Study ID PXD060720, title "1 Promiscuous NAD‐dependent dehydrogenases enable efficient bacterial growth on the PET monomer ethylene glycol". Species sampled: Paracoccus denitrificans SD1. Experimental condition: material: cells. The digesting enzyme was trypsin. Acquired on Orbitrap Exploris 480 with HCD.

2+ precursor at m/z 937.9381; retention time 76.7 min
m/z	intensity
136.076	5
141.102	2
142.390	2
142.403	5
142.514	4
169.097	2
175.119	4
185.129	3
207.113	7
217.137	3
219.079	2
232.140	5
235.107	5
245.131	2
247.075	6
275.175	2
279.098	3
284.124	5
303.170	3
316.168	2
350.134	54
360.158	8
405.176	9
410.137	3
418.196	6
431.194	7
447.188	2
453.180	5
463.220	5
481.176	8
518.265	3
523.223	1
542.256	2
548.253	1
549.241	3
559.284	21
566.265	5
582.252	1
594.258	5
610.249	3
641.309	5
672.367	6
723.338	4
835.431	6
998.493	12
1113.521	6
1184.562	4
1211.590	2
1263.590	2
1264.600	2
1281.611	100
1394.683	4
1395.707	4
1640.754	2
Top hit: AYDMLPADYYLPTEGR [high, 99%]
Modifications: none | Calculated mass: 1873.8557 Da | Error: +3.2 ppm | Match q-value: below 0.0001 | Source protein: Thioredoxin peroxidase (Pden_2756, A1B5P6) | Residues: 107-122 | Organism: Paracoccus denitrificans | Observed mass: 1873.862 Da
Fragment ions:
175.119	y1
232.140	y2
559.284	y5
672.367	y6
835.431	y7
998.493	y8
1113.521	y9
1184.562	y10
1281.611	y11
641.309	y11++
1394.683	y12
1640.754	y14
235.107	b2
350.134	b3
481.176	b4
594.258	b5
542.256	y5-NH3
1263.590	y11-H2O
207.113	a2
453.180	a4
566.265	a5
141.102	internal PA-CO
169.097	internal PA
217.137	internal ML-CO
219.079	internal DM-CO
245.131	internal ML
247.075	internal DM
279.098	internal YD
284.124	internal PAD
360.158	internal DML
410.137	internal YDM
447.188	internal PADY
523.223	internal YDML
610.249	internal PADYY
723.338	internal PADYYL
136.076	imm. Y
1264.600	y11-H2O isotope